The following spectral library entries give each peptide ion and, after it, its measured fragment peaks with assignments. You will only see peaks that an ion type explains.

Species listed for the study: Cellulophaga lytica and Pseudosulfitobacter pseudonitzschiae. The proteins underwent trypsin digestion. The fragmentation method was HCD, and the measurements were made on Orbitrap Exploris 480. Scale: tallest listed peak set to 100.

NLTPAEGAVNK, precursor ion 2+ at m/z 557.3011
129.102 / 13 "y1-H2O"
147.113 / 4 "y1"
200.139 / 48 "a2"
211.108 / 9 "b2-NH3"
228.134 / 42 "b2"
261.156 / 7 "y2"
270.143 / 6 "int(TPA)"
298.140 / 5 "int(PAE)"
312.155 / 5 "b3-NH3"
329.182 / 20 "b3"
360.224 / 5 "y3"
383.231 / 7 "int(LTPA)"
393.212 / 24 "y8^2"
426.200 / 10 "int(PAEGA)"
434.729 / 8 "y9-H2O^2"
443.738 / 10 "y9^2"
488.284 / 9 "y5"
525.266 / 10 "int(PAEGAV)"
617.327 / 10 "y6"
626.318 / 4 "b6"
688.362 / 11 "y7"
768.390 / 3 "y8-NH3"
785.416 / 100 "y8"
886.464 / 36 "y9"
Match probability: 0.99